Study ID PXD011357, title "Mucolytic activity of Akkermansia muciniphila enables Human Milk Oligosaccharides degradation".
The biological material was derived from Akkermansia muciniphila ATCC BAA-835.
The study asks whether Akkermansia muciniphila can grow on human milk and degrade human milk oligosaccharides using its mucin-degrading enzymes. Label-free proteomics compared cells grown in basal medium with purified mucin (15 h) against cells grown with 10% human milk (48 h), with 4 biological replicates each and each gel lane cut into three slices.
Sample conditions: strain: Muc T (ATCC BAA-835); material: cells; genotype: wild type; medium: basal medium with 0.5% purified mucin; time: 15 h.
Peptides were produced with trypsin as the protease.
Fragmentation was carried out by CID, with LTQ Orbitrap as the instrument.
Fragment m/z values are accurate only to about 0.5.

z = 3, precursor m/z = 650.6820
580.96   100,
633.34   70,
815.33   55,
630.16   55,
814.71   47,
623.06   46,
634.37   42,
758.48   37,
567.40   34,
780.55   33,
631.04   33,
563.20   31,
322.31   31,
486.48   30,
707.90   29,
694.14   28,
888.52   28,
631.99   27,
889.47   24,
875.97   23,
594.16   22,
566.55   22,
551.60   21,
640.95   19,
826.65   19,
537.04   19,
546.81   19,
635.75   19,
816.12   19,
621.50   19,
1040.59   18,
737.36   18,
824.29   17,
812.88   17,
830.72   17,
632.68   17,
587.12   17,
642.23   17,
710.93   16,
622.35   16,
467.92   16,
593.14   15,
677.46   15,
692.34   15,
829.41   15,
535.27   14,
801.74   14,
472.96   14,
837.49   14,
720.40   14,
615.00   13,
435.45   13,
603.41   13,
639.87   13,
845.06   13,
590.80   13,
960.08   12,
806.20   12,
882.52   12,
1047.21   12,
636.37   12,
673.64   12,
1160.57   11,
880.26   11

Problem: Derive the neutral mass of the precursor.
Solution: (m/z − 1.00728) × 3 = 1949.024 Da.

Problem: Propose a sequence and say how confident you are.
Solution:
1. LSLSREDMEVVQQIFR, probability 0.85

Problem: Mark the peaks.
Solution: 322.31 y2, 563.20 y4, 632.68 y10++, 1160.57 b10, 580.96 b10++, 630.16 b11++, 758.48 b13++, 815.33 b14++, 888.52 b15++

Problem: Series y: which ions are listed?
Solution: y2, y4 and y10.

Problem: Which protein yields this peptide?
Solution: Phosphoribosylformylglycinamidine synthase subunit PurL (purL, B2UP02), residues 28 to 43.

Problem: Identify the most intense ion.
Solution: The identity of the m/z 580.96 peak is b10++: the first 10 residues (LSLSREDMEV), charge 2+.

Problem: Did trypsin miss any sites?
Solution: The enzyme failed to cut after R5, giving a count of 1.